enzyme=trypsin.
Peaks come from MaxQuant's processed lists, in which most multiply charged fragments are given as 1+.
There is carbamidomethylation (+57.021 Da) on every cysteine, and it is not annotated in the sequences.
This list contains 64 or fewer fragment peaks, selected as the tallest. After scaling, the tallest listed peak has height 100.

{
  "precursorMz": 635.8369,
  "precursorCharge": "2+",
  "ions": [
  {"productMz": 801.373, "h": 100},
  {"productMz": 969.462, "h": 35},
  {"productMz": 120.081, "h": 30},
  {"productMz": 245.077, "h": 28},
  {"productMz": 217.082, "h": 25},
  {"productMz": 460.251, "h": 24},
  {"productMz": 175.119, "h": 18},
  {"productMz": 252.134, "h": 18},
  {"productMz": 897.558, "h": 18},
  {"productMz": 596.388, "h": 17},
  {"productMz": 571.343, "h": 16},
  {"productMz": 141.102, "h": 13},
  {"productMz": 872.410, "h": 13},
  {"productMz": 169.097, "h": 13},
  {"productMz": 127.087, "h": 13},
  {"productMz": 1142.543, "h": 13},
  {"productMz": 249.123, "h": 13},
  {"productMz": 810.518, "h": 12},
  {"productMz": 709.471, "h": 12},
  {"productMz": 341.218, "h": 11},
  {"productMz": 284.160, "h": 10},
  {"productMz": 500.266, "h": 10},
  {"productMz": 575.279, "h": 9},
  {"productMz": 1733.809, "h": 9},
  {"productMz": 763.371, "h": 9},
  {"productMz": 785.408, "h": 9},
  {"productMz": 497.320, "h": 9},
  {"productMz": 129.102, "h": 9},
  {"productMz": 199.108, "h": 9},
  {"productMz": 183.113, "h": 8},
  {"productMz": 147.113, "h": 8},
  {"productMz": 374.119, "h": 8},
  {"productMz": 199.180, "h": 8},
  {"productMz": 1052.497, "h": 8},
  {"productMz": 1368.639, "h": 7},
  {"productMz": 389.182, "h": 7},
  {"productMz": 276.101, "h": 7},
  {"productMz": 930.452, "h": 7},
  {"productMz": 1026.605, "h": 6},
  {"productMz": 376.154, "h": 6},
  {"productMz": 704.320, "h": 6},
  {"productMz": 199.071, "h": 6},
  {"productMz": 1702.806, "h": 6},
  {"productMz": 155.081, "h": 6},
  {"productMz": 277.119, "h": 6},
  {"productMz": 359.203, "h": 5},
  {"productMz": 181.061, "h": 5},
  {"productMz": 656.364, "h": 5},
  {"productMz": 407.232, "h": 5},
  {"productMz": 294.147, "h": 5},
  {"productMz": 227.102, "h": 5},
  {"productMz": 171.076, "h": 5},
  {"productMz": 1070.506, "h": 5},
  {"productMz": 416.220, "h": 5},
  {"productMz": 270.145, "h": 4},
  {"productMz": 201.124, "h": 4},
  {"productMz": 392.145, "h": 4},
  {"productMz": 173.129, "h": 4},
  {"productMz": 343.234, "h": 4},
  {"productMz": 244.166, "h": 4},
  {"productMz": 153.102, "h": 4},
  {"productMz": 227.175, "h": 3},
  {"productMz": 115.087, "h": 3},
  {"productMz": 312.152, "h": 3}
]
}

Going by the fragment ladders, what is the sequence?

The precursor is at m/z 635.8369, its charge is 2+, and its neutral mass is 1269.659 Da.

In the y series, reading runs from the C-terminus and begins at water plus a proton (19.018):
y1 147.113: +128.095 = K
y2 244.166: +97.053 = P
y3 341.218: +97.052 = P
y4 497.320: +156.102 = R
y5 596.388: +99.068 = V
y6 709.471: +113.083 = L/I
y7 810.518: +101.047 = T
y8 897.558: +87.040 = S
Mass difference, last y ion to MH+: 373.11 = a stretch of undetermined residues

In the b series, reading runs from the N-terminus and begins at a proton (1.007):
b2 245.077: +244.070 = a gap (could be D + E, or M(+15.99) + P, in either order)
b3 374.119: +129.042 = E
b? 930.452: +556.333 = a stretch of undetermined residues
From the final b ion to the whole peptide (MH+ minus water): 322.20 = a stretch of undetermined residues

Reading, N- to C-terminus: [244.070 Da]ESTLVRPPK (unresolved stretches are given as masses). Mass does not tell L from I, so L stands for either.

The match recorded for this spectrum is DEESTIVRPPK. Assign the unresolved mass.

244.070 = DE (calculated 244.070)
Total: 1269.656 Da calculated, 1269.659 Da from the precursor.

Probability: 0.99
Peak annotations: 147.113 (y1), 244.166 (y2), 341.218 (y3), 497.320 (y4), 596.388 (y5), 709.471 (y6), 810.518 (y7), 897.558 (y8), 245.077 (b2), 374.119 (b3), 930.452 (b8), 129.102 (y1-H2O), 217.082 (a2)